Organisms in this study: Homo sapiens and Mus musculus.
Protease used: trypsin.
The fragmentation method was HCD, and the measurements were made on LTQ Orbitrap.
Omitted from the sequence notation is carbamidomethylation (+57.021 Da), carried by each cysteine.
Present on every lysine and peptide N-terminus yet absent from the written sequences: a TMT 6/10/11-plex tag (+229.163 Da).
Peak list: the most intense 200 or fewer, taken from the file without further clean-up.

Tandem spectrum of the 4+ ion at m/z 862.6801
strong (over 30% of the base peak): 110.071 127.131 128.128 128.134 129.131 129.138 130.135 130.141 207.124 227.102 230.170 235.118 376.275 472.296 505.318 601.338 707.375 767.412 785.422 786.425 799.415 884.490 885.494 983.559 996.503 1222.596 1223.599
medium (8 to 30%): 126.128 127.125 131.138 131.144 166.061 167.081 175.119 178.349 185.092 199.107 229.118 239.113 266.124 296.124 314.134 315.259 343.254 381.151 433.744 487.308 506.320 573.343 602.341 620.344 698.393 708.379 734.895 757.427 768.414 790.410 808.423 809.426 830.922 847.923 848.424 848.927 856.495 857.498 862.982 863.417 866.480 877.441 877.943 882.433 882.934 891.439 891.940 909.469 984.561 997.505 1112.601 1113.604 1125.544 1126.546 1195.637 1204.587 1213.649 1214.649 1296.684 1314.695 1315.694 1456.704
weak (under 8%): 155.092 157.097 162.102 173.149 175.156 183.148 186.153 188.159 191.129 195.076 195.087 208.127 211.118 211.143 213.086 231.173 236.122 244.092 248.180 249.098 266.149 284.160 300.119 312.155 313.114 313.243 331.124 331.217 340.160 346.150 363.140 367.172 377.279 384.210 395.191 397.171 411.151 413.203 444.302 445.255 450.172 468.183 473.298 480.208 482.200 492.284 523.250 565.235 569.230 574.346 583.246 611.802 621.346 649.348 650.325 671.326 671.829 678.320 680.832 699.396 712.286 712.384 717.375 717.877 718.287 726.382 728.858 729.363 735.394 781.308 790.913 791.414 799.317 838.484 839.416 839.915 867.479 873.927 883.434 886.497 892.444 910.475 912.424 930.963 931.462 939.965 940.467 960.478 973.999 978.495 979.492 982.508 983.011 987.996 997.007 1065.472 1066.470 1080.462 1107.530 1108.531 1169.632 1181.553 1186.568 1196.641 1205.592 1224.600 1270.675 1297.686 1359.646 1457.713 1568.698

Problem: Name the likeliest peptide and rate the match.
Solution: IEEPSVVETTHQDSPLPHPESTTSDEK - 0.99

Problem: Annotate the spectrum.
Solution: H immonium = 110.071 | tag reporter = 126.128 | tag reporter = 127.125 | tag reporter = 127.131 | tag reporter = 128.128 | tag reporter = 128.134 | tag reporter = 129.131 | tag reporter = 129.138 | tag reporter = 130.135 | tag reporter = 130.141 | tag reporter = 131.138 | tag reporter = 131.144 | internal PS-CO = 157.097 | internal PS-H2O = 167.081 | internal PL-CO = 183.148 | internal PS = 185.092 | internal EP-CO = 199.107 | internal PH-CO = 207.124 | internal PH-CO isotope = 208.127 | internal TH-CO = 211.118 | internal PL = 211.143 | internal EP = 227.102 | internal VE = 229.118 | intact tag = 230.170 | intact tag isotope = 231.173 | internal PH = 235.118 | internal PH isotope = 236.122 | internal TH = 239.113 | internal QD = 244.092 | internal HQ = 266.124 | internal PSV-H2O = 266.149 | internal PSV = 284.160 | internal EPS-H2O = 296.124 | internal DSP = 300.119 | internal QDS-H2O = 313.114 | internal EPS = 314.134 | a1 = 315.259 | internal QDS = 331.124 | internal TTH = 340.160 | b1 = 343.254 | internal THQ = 367.172 | y1 = 376.275 | y1 isotope = 377.279 | internal HQD = 381.151 | internal EPSV = 413.203 | a2 = 444.302 | internal PLPH = 445.255 | internal HQDS = 468.183 | b2 = 472.296 | b2 isotope = 473.298 | internal THQD = 482.200 | y2-H2O = 487.308 | y2 = 505.318 | y2 isotope = 506.320 | a3 = 573.343 | a3 isotope = 574.346 | b3 = 601.338 | b3 isotope = 602.341 | y9^2 = 611.802 | y3 = 620.344 | y3 isotope = 621.346 | y10-H2O^2 = 671.326 | y10-H2O^2 isotope = 671.829 | b4 = 698.393 | b4 isotope = 699.396 | y4 = 707.375 | y4 isotope = 708.379 | b11-H2O^2 = 717.375 | b11-H2O^2 isotope = 717.877 | b11^2 = 726.382 | y11^2 = 728.858 | y11^2 isotope = 729.363 | a5 = 757.427 | b5-H2O = 767.412 | b5-H2O isotope = 768.414 | b5 = 785.422 | b5 isotope = 786.425 | b12^2 = 790.410 | b12^2 isotope = 790.913 | b12^2 2nd isotope = 791.414 | y5 = 808.423 | y5 isotope = 809.426 | b13-NH3^2 = 839.416 | b13-NH3^2 isotope = 839.915 | b13^2 = 847.923 | b13^2 isotope = 848.424 | b13^2 2nd isotope = 848.927 | a6 = 856.495 | a6 isotope = 857.498 | b6-H2O = 866.480 | b6-H2O isotope = 867.479 | y14^2 = 877.441 | y14^2 isotope = 877.943 | b14-H2O^2 = 882.433 | b14-NH3^2 = 882.934 | b14-NH3^2 isotope = 883.434 | b6 = 884.490 | b6 isotope = 885.494 | b6 2nd isotope = 886.497 | b14^2 = 891.439 | b14^2 isotope = 891.940 | b14^2 2nd isotope = 892.444 | y6 = 909.469 | y6 isotope = 910.475 | b15-H2O^2 = 930.963 | b15-H2O^2 isotope = 931.462 | b15^2 = 939.965 | b15^2 isotope = 940.467 | y7-H2O = 978.495 | y7-H2O isotope = 979.492 | b7 = 983.559 | b7 isotope = 984.561 | b16-NH3^2 = 987.996 | y7 = 996.503 | y7 isotope = 997.505 | y8-H2O = 1107.530 | y8-H2O isotope = 1108.531 | b8 = 1112.601 | b8 isotope = 1113.604 | y8 = 1125.544 | y8 isotope = 1126.546 | b9-H2O = 1195.637 | b9-H2O isotope = 1196.641 | y9-H2O = 1204.587 | y9-H2O isotope = 1205.592 | b9 = 1213.649 | b9 isotope = 1214.649 | y9 = 1222.596 | y9 isotope = 1223.599 | y9 2nd isotope = 1224.600 | b10-H2O = 1296.684 | b10-H2O isotope = 1297.686 | b10 = 1314.695 | b10 isotope = 1315.694 | y10 = 1359.646 | y11 = 1456.704 | y11 isotope = 1457.713

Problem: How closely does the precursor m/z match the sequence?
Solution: The calculated value is m/z 862.6846, and the resulting error is -5.3 ppm.